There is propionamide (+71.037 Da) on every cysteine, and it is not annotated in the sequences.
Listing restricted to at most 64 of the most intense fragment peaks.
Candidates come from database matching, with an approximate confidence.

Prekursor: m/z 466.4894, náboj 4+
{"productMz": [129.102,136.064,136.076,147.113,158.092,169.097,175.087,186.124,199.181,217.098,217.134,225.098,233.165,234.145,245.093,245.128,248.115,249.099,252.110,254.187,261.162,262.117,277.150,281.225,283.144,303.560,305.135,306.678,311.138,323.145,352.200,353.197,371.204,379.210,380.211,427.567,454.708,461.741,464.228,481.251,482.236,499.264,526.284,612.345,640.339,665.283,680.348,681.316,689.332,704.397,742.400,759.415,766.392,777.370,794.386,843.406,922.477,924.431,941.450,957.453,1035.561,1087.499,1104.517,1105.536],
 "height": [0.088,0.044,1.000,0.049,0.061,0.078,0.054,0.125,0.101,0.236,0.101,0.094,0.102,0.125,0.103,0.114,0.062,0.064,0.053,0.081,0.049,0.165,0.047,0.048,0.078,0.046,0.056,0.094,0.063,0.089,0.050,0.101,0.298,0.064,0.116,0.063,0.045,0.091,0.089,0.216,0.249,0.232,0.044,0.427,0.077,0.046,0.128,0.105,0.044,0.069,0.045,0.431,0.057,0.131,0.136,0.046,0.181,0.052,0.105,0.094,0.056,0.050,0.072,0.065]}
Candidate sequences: no reliable match

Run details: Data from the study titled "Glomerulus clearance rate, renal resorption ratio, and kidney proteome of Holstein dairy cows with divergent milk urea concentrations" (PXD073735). Source organism: Bos taurus. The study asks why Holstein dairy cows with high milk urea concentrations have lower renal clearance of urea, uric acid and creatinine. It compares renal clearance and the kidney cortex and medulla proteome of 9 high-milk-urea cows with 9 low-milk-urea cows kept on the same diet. Sample details: strain: German Holstein; material: kidney cortex and medulla; medium: total mixed ration, 15% crude protein. Protein cleavage by trypsin. Data acquired on Q Exactive HF.